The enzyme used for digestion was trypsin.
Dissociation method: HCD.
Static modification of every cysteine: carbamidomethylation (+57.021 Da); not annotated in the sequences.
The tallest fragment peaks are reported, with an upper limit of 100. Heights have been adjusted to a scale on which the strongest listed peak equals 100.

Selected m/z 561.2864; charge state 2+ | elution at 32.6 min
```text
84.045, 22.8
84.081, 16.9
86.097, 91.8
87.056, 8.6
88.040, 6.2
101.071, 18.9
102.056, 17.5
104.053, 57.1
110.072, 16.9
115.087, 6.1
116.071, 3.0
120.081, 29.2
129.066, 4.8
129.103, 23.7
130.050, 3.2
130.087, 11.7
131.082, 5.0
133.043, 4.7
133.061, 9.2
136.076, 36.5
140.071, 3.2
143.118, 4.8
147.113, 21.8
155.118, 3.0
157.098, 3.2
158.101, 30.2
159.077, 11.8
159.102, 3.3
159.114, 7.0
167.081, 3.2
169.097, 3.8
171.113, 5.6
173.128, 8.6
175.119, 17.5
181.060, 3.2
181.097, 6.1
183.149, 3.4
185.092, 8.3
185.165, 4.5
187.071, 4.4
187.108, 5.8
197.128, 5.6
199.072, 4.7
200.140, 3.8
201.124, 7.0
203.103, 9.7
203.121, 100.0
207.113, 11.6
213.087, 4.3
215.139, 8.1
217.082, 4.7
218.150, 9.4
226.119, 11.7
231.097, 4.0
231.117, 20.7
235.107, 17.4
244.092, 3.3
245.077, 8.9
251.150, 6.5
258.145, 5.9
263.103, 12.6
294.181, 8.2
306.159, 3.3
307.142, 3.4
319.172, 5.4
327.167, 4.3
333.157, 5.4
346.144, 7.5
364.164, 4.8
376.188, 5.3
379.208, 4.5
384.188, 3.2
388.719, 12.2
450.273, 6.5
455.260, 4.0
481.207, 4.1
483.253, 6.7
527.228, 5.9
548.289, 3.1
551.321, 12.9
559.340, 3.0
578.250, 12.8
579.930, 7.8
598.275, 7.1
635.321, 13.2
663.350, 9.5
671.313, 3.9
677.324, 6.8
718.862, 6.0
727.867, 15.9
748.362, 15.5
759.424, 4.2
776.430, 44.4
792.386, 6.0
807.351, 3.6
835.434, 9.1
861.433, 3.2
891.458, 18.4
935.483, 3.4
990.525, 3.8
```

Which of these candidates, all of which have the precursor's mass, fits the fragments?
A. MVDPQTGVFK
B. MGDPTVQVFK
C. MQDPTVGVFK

Answer: A, MVDPQTGVFK.

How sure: confident
Annotated peaks: 84.045 = immonium Q-NH3; 84.081 = immonium K-NH3; 88.040 = immonium D; 101.071 = immonium Q; 104.053 = immonium M; 120.081 = immonium F; 129.103 = y1-H2O; 130.087 = y1-NH3; 147.113 = y1; 203.121 = a2; 231.117 = b2; 258.145 = int(TGV); 294.181 = y2; 327.167 = int(PQT); 346.144 = b3; 384.188 = int(PQTG); 388.719 = y7++; 450.273 = y4; 483.253 = int(PQTGV); 551.321 = y5; 776.430 = y7; 891.458 = y8; 990.525 = y9